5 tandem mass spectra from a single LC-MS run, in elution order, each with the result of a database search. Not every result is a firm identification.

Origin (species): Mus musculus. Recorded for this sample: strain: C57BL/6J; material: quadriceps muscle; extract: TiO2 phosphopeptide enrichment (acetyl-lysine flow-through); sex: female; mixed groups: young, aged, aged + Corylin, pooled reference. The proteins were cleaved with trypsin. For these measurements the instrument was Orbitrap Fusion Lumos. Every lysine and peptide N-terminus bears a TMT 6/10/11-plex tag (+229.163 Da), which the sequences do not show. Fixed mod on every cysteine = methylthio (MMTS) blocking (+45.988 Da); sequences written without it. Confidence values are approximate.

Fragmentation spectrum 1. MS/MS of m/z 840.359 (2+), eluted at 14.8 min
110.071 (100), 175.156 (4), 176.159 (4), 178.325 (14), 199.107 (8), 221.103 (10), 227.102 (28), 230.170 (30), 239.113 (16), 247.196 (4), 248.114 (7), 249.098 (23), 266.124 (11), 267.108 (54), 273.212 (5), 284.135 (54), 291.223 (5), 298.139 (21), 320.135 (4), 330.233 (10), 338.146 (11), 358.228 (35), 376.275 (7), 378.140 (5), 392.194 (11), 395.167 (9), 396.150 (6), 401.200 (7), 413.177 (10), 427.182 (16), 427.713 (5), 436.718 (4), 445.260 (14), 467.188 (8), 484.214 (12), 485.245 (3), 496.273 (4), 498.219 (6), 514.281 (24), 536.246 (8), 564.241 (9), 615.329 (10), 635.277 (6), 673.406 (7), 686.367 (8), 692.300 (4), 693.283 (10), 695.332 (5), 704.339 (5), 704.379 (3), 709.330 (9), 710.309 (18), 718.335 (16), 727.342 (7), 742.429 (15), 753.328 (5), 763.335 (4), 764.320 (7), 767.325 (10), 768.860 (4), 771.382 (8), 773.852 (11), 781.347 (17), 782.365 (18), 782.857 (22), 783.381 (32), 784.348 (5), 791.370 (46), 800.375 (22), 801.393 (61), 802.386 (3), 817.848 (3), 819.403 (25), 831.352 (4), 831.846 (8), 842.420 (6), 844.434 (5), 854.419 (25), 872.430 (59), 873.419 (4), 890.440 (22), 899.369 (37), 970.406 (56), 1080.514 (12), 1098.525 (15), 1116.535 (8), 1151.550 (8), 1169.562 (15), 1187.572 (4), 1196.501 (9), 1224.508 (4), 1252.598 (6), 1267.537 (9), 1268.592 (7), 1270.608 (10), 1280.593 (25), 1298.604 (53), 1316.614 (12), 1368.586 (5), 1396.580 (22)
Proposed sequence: QSS[Phospho]TADAPEAQHE
Confidence: very likely, 90%
Could also be: QSST[Phospho]ADAPEAQHE, long shot, 10%
Elemental formula: C62[13C]4H104N18[15N]O30P; Share of listed intensity explained: 52%; Bonds covered: 7 of 12; Measured neutral mass: 1678.703 Da
Labelled peaks (first sequence): H immonium 110.07 | internal PE-CO 199.11 | internal PE 227.10 | intact tag 230.17 | internal QH 266.12 | y(2)-H2O 267.11 | internal APE 298.14 | a(1) 330.23 | b(1) 358.23 | y(3)-H2O 395.17 | y(3)-NH3 396.15 | y(3) 413.18 | b(2) 445.26 | y(4)-NH3 467.19 | y(4) 484.21 | b(3)-H3PO4 514.28 | b(4)-H3PO4 615.33 | b(5)-H3PO4 686.37 | y(6)-H2O 692.30 | y(6)-NH3 693.28 | y(6) 710.31 | y(7)-H2O 763.34 | y(7)-NH3 764.32 | y(7) 781.35 | b(5) 784.35 | prec-H3PO4++ 791.37 | b(6)-H3PO4 801.39 | prec-H2O++ 831.35 | prec-NH3++ 831.85 | b(7)-H3PO4 872.43 | b(6) 899.37 | b(7) 970.41 | b(9)-H3PO4 1098.53 | b(10)-H3PO4 1169.56 | b(9) 1196.50 | y(12)-H3PO4 1224.51 | b(10) 1267.54

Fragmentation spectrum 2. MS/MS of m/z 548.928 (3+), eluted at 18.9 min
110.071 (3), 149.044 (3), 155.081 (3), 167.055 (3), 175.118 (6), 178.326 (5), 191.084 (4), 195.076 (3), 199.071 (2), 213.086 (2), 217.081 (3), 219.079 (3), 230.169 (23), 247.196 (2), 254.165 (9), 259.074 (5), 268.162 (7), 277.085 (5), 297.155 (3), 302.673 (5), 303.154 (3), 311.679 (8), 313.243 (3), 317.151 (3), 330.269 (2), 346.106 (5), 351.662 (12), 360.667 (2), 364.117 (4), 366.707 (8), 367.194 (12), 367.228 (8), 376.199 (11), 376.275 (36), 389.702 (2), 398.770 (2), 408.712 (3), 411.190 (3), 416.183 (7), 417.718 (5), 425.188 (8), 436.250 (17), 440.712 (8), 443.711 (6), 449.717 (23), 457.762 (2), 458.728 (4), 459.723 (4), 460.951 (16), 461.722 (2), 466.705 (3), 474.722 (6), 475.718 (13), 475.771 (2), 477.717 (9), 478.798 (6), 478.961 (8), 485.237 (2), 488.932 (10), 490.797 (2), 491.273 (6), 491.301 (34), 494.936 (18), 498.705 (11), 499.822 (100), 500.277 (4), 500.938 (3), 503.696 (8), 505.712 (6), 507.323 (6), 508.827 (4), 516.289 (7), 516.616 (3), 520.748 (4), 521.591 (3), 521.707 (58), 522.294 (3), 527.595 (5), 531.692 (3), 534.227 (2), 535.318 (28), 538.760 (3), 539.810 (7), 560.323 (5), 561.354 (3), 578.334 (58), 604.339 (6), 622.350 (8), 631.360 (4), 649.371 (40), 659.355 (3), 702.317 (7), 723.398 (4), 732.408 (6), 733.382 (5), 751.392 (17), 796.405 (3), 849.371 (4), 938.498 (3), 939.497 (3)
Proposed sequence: HS[Phospho]VSEM[Oxidation]ASN[Deamidated]K
Confidence: very likely, 90%
Elemental formula: C59[13C]8H112N15[15N]2O26PS; Share of listed intensity explained: 49%; Bonds covered: 9 of 9; Measured neutral mass: 1643.762 Da
Labelled peaks: H immonium 110.07 | internal M[Oxidation]A-CO 191.08 | internal SE-H2O 199.07 | internal SE 217.08 | internal M[Oxidation]A 219.08 | intact tag 230.17 | internal EM[Oxidation]-H2O 259.07 | b(3)-H3PO4++ 268.16 | internal EM[Oxidation] 277.09 | b(4)-H3PO4++ 311.68 | b(3)++ 317.15 | internal SEM[Oxidation]-H2O 346.11 | b(4)-H2O++ 351.66 | b(4)++ 360.67 | internal SEM[Oxidation] 364.12 | b(1) 367.23 | b(5)-H3PO4++ 376.20 | y(1) 376.28 | y(5)-H2O++ 389.70 | b(5)-H2O++ 416.18 | b(5)++ 425.19 | b(2)-H3PO4 436.25 | b(6)-H3PO4++ 449.72 | b(7)-H3PO4++ 485.24 | y(2) 491.30 | b(6)++ 498.71 | prec-CH4SO+++ 527.60 | b(2) 534.23 | b(3)-H3PO4 535.32 | y(3)-H2O 560.32 | y(3) 578.33 | b(4)-H3PO4 622.35 | y(4)-H2O 631.36 | y(4) 649.37 | b(4)-H2O 702.32 | y(5)-CH4SO 732.41 | b(5)-H3PO4 751.39 | y(5) 796.41 | b(5) 849.37

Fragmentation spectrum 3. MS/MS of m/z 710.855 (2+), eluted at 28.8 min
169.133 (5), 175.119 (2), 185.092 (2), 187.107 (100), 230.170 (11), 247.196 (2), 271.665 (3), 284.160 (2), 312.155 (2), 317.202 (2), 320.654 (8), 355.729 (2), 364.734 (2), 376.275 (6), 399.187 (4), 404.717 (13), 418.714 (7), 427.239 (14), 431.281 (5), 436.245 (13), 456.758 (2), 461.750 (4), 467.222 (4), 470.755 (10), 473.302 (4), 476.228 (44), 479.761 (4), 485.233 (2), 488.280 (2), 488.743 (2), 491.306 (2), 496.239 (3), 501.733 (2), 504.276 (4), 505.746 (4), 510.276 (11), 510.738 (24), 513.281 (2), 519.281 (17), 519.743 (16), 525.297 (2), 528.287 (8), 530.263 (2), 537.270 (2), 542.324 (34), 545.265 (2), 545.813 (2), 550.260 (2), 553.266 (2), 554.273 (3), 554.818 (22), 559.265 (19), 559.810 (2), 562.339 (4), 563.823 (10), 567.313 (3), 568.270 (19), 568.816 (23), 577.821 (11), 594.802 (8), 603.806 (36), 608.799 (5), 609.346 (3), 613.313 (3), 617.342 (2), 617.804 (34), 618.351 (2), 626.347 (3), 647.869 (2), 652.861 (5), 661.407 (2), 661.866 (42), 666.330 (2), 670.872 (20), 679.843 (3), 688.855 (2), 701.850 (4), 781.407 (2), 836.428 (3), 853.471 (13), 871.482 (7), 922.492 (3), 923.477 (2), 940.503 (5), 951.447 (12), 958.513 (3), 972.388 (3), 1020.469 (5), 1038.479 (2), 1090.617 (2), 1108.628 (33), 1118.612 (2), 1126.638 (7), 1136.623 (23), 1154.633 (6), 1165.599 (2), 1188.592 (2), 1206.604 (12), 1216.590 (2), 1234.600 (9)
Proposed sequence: SRS[Phospho]PVDSPVPA
Confidence: near certain, 98%
Elemental formula: C55[13C]4H99N15[15N]O22P; Share of listed intensity explained: 61%; Bonds covered: 9 of 10; Measured neutral mass: 1419.695 Da
Labelled peaks: internal SP 185.09 | y(2) 187.11 | intact tag 230.17 | internal SPV 284.16 | internal PVD 312.16 | b(1) 317.20 | internal PVDS 399.19 | b(5)++ 418.71 | b(6)-H3PO4++ 427.24 | b(6)-H2O++ 467.22 | b(7)-H3PO4++ 470.76 | b(2) 473.30 | b(6)++ 476.23 | internal PVDSP 496.24 | b(7)-H2O++ 510.74 | b(8)-H3PO4++ 519.28 | b(7)++ 519.74 | b(3)-H3PO4 542.32 | b(8)-H2O++ 559.27 | b(8)++ 568.27 | b(9)-H3PO4++ 568.82 | b(9)-H2O++ 608.80 | b(10)-H3PO4++ 617.34 | b(9)++ 617.80 | prec-H3PO4++ 661.87 | b(10)++ 666.33 | prec-H2O++ 701.85 | y(8) 781.41 | b(5) 836.43 | b(6)-H3PO4 853.47 | b(7)-H3PO4 940.50 | b(6) 951.45 | b(7)-H2O 1020.47 | b(7) 1038.48 | b(9)-H3PO4 1136.62 | a(9) 1206.60 | b(9)-H2O 1216.59 | b(9) 1234.60

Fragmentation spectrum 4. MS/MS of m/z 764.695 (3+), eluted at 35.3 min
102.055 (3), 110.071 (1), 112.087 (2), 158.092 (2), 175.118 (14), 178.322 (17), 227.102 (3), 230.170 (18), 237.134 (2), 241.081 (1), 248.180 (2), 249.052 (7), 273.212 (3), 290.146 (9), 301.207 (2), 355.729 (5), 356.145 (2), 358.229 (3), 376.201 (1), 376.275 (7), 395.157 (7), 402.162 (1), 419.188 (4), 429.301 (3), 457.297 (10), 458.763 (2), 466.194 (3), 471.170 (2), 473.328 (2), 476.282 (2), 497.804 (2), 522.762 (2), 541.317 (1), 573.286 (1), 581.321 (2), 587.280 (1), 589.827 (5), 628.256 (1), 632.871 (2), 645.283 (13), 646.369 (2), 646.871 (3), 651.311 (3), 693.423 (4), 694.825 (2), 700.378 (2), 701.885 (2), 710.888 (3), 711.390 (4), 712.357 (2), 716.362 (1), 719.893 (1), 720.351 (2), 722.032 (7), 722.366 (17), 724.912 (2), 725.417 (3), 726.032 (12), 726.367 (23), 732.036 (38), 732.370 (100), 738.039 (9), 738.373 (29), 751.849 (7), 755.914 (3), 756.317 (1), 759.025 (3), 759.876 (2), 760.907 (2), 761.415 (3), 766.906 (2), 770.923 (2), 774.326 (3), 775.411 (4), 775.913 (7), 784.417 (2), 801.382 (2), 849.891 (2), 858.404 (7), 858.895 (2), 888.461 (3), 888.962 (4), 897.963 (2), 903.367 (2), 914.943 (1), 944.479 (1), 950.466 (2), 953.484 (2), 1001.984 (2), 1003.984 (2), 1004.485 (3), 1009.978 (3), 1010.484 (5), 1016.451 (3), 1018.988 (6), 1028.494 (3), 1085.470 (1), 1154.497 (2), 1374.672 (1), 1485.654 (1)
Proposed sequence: AGVPRPSGASS[Phospho]LEEPEEDR
Confidence: likely, 80%
Could also be: AGVPRPSGAS[Phospho]SLEEPEEDR, long shot, 20%
Measured neutral mass: 2291.063 Da
Labelled peaks (first sequence): E immonium 102.06 | R-NH3 immonium 112.09 | y(1)-NH3 158.09 | y(1) 175.12 | intact tag 230.17 | a(1) 273.21 | y(2) 290.15 | b(1) 301.21 | b(5)++ 355.73 | internal EEP 356.15 | b(2) 358.23 | y(3)-NH3 402.16 | y(3) 419.19 | a(3) 429.30 | b(3) 457.30 | internal PEED 471.17 | b(8)++ 476.28 | b(11)-H3PO4++ 589.83 | y(5)-NH3 628.26 | y(5) 645.28 | b(12)-H3PO4++ 646.37 | b(12)-H3PO4++ 13C 646.87 | b(5)-NH3 693.42 | b(13)-H3PO4++ 710.89 | b(13)-H3PO4++ 13C 711.39 | prec-H3PO4+++ 732.04 | y(6)-H2O 756.32 | prec-NH3+++ 759.03 | b(13)++ 759.88 | y(6) 774.33 | b(14)-H3PO4++ 775.41 | b(14)-H3PO4++ 13C 775.91 | b(16)-H3PO4++ 888.46 | b(16)-H3PO4++ 13C 888.96 | y(7) 903.37 | y(8) 1016.45 | y(9)-H3PO4 1085.47

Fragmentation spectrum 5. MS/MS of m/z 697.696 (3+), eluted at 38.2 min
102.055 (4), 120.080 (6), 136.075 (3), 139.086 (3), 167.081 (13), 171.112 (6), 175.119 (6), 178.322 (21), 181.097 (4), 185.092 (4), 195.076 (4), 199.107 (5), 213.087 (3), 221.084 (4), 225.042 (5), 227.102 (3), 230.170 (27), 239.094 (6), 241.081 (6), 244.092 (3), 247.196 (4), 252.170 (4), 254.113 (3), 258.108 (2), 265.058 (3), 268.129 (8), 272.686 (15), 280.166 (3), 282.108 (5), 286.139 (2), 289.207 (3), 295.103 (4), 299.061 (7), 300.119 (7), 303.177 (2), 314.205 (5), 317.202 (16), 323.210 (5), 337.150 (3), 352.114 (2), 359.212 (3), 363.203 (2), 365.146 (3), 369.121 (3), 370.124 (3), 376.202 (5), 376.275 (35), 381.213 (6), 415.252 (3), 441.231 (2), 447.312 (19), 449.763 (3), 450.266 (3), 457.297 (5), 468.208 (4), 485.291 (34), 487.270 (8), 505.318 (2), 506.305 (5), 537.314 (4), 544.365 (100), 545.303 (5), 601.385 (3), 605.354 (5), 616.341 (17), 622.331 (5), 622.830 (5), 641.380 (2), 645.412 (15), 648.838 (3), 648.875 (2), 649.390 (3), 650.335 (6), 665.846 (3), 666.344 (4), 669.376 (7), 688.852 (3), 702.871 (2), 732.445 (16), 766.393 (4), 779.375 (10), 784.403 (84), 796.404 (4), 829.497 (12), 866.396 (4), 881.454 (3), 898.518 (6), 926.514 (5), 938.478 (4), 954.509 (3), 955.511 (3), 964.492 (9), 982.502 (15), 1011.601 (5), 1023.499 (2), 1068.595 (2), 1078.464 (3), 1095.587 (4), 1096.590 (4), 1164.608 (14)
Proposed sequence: SPAPSN[Deamidated]PT[Phospho]LSPSTPAK
Confidence: very likely, 90%
Elemental formula: C83[13C]8H150N19[15N]2O32P; Share of listed intensity explained: 66%; Bonds covered: 11 of 15; Measured neutral mass: 2090.066 Da
Labelled peaks: internal PS-H2O 167.08 | internal TP-CO 171.11 | internal TP-H2O 181.10 | internal PS 185.09 | internal TP 199.11 | internal N[Deamidated]P 213.09 | intact tag 230.17 | internal PST-H2O 268.13 | y(3)++ 272.69 | internal PSN[Deamidated]-H2O 282.11 | internal PST 286.14 | a(1) 289.21 | internal T[Phospho]L 295.10 | internal PSN[Deamidated] 300.12 | y(4)-H2O++ 314.21 | b(1) 317.20 | y(4)++ 323.21 | y(1) 376.28 | y(6)++ 415.25 | y(2) 447.31 | y(7)-H2O++ 449.76 | y(7)-H2O++ 13C 450.27 | a(3) 457.30 | internal PAPSN[Deamidated] 468.21 | b(3) 485.29 | y(8)-H2O++ 506.31 | y(3) 544.37 | y(10)-H3PO4++ 605.35 | a(5) 641.38 | y(4) 645.41 | b(5) 669.38 | y(5) 732.45 | b(6)-H2O 766.39 | b(6) 784.40 | y(6) 829.50 | b(7) 881.45 | y(7)-H2O 898.52 | b(8)-H3PO4 964.49 | y(8)-H2O 1011.60 | b(10)-H3PO4 1164.61